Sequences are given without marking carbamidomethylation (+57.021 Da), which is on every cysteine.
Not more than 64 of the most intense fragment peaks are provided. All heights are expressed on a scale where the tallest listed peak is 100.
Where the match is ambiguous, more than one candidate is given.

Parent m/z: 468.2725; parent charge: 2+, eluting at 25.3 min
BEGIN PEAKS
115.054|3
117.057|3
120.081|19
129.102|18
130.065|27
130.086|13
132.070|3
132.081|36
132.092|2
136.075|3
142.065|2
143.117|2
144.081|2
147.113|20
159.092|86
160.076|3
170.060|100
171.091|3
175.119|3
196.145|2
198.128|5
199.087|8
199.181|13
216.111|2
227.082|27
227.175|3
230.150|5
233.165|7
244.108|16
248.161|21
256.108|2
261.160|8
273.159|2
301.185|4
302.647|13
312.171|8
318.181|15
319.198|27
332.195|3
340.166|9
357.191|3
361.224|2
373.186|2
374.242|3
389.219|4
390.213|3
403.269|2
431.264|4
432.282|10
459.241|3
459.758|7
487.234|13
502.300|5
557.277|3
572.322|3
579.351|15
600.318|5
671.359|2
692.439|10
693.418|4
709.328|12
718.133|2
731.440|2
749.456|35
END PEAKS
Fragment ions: 120.081 -> F immonium, 129.102 -> y1-H2O, 130.086 -> y1-NH3, 147.113 -> y1, 159.092 -> W immonium, 216.111 -> a2, 230.150 -> y2-H2O, 233.165 -> internal LF-CO, 244.108 -> b2, 248.161 -> y2, 261.160 -> internal LF, 301.185 -> y3-H2O, 318.181 -> internal GLF, 319.198 -> y3, 332.195 -> internal FIA, 357.191 -> b3, 374.242 -> internal LFI, 431.264 -> internal GLFI, 432.282 -> y4, 459.758 -> prec-NH3(2+), 579.351 -> y5, 692.439 -> y6, 731.440 -> y7-H2O, 749.456 -> y7
Proposed peptide: WGLFIATK, firm, 99%
PTMs: none
Calculated monoisotopic mass: 934.5276 Da
Explained intensity: 50%
Cleavages seen: 7 of 7
Order not fixed by the main ion series: none

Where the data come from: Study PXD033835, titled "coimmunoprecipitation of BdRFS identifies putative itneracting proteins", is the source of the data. Source organism: Brachypodium distachyon. The sample: material: leaf; health: healthy; extract: co-immunoprecipitation eluate, in-gel trypsin digest. The digesting enzyme was trypsin. Instrument: Q Exactive HF; fragmentation: HCD.